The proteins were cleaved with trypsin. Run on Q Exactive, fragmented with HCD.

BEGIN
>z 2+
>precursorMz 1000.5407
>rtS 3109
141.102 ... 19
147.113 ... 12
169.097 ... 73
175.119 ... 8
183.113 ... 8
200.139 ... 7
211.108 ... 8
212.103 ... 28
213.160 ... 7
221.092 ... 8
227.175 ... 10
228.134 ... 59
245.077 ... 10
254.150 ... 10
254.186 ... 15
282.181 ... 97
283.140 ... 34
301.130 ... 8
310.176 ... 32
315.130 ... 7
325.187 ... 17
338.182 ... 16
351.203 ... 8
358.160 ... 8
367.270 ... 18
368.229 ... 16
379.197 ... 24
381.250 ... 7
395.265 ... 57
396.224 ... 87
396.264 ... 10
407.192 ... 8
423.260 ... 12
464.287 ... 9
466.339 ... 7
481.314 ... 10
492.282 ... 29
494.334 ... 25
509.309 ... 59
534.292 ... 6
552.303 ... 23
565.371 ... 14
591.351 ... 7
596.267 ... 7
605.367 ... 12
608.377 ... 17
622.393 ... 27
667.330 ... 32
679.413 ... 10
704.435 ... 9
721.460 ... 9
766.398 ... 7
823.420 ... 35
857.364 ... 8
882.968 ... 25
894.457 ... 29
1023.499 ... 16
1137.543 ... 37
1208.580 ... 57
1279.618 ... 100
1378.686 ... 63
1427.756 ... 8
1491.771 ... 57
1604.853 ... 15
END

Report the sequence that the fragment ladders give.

The precursor at m/z 1000.5407 with charge 2+ has a neutral mass of 1999.067 Da.

The y ladder begins at 19.018 (water plus a proton) and is read from the C-terminus:
y1 147.113: +128.095 = K
y2 310.176: +163.063 = Y
y3 423.260: +113.084 = L/I
y4 552.303: +129.043 = E
y5 667.330: +115.027 = D
y6 766.398: +99.068 = V
y7 823.420: +57.022 = G
y8 894.457: +71.037 = A
y9 1023.499: +129.042 = E
y10 1137.543: +114.044 = N
y11 1208.580: +71.037 = A
y12 1279.618: +71.038 = A
y13 1378.686: +99.068 = V
y14 1491.771: +113.085 = L/I
y15 1604.853: +113.082 = L/I
Delta (MH+ - last y): 395.22 = a gap that this step does not resolve

Series: b; read from: N-terminus; start: a proton (1.007):
b2 228.134: +227.127 = a gap, perhaps A + R, or L/I + N, or Q + V
b3 325.187: +97.053 = P
b4 396.224: +71.037 = A
b5 509.309: +113.085 = L/I
b6 622.393: +113.084 = L/I
b7 721.460: +99.067 = V

These singly charged ions give only part of the sequence: [227.127]PALLVAANEAGVDELYK. Leu and Ile weigh the same, so both are written L.

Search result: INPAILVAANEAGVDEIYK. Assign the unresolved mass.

227.127 = IN (calculated 227.127)
The whole peptide comes to 1999.063 Da, against 1999.067 measured.

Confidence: high
Fragment annotation: {"y1": 147.113, "y2": 310.176, "y3": 423.260, "y4": 552.303, "y5": 667.330, "y6": 766.398, "y7": 823.420, "y8": 894.457, "y9": 1023.499, "y10": 1137.543, "y11": 1208.580, "y12": 1279.618, "y13": 1378.686, "y14": 1491.771, "y15": 1604.853, "b2": 228.134, "b3": 325.187, "b4": 396.224, "b5": 509.309, "b6": 622.393, "b7": 721.460, "y4-H2O": 534.292, "b2-NH3": 211.108, "b4-NH3": 379.197, "b5-NH3": 492.282, "b6-NH3": 605.367, "b7-NH3": 704.435, "a2": 200.139, "a4": 368.229, "a5": 481.314, "internal PA-CO": 141.102, "internal PA": 169.097, "internal NP": 212.103, "internal LV": 213.160, "internal IL": 227.175, "internal DE": 245.077, "internal PAI": 282.181, "internal NPA": 283.140, "internal ANE": 315.130, "internal DEI": 358.160, "internal PAIL": 395.265, "internal PAILV": 494.334, "internal PAILVA": 565.371}